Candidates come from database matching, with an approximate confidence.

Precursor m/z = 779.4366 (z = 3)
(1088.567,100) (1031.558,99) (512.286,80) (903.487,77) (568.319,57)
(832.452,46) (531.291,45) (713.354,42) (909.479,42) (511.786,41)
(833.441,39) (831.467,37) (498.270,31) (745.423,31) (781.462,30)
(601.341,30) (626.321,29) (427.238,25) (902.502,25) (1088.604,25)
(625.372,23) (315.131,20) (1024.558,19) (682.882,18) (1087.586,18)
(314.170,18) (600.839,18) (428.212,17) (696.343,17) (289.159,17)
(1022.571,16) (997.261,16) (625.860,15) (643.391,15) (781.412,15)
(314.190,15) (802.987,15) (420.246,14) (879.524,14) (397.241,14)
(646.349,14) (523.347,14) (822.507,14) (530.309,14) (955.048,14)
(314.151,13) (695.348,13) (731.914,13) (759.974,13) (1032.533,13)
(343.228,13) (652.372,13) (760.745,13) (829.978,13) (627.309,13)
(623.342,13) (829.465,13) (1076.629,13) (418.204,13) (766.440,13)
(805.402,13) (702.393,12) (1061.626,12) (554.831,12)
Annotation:
1088.567	y11
1031.558	y10
903.487	y8
832.452	y7
531.291	y4
713.354	b7
909.479	b9
498.270	b5
745.423	y6
601.341	y12++
626.321	b6
427.238	b4
696.343	b7-NH3
289.159	y2
1022.571	b10
314.151	b3
695.348	b7-H2O
418.204	y3
Best candidate: NAQIAQSPVLLLGGAASTLLQ[+0.9840]NR, 70%; NAQIAQSPVLLLGGAASTLLQN[+0.9840]R, 30%
Source protein: 2-hydroxyacyl-CoA lyase 2 (ILVBL, A6QQT9) | Observed mass: 2335.288 Da

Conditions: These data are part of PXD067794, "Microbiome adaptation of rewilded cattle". The sample was taken from Bos taurus. Recorded for this sample: material: feces; setting: rewilded free-ranging herd, forest and coastal foraging; extract: microbial cell protein, in-gel tryptic digest. The peptides result from digestion with trypsin. Mass spectrometer: timsTOF Pro.